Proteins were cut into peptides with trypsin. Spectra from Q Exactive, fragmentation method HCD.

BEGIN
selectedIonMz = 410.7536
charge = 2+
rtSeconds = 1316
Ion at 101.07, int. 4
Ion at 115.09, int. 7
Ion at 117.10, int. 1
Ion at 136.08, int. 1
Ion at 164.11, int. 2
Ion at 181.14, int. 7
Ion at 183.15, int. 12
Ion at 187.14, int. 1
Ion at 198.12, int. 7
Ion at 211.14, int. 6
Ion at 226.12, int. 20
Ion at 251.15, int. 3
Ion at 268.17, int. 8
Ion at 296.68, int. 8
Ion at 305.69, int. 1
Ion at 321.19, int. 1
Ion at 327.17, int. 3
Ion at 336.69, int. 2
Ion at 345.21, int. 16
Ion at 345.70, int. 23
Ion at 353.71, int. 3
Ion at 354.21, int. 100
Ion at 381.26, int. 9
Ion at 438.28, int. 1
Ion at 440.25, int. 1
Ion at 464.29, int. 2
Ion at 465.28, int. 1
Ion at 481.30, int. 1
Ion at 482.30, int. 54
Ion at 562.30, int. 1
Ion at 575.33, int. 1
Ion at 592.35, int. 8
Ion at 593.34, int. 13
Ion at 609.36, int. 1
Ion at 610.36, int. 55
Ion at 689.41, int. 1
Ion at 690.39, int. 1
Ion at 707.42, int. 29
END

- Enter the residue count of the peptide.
  7 residues long.

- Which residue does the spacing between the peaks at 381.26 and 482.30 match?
  Taking the difference yields 101.04, in agreement with threonine (T), residue mass 101.05.

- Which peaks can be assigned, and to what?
  181.14 is y(1) | 268.17 is y(2) | 381.26 is y(3) | 482.30 is y(4) | 610.36 is y(5) | 305.69 is y(5)^2 | 707.42 is y(6) | 354.21 is y(6)^2 | 211.14 is b(2) | 440.25 is b(4) | 164.11 is y(1)-NH3 | 251.15 is y(2)-NH3 | 464.29 is y(4)-H2O | 465.28 is y(4)-NH3 | 592.35 is y(5)-H2O | 593.34 is y(5)-NH3 | 296.68 is y(5)-H2O^2 | 689.41 is y(6)-H2O | 690.39 is y(6)-NH3 | 345.21 is y(6)-H2O^2 | 345.70 is y(6)-NH3^2 | 321.19 is b(3)-H2O | 183.15 is a(2) | 198.12 is internal PQ-CO | 226.12 is internal PQ | 327.17 is internal PQT | 101.07 is Imm-Q

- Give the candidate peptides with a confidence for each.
  LPQTLSR(+6.02)
P(correct): 99%

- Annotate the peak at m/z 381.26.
  m/z 381.26 corresponds to y(3), i.e. the last 3 residues (LSR), charge 1+.

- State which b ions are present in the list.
  b2 and b4.

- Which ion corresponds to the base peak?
  m/z 354.21 represents y(6)^2, namely the last 6 residues (PQTLSR), charge 2+.

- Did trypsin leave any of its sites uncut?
  Missed sites: 0.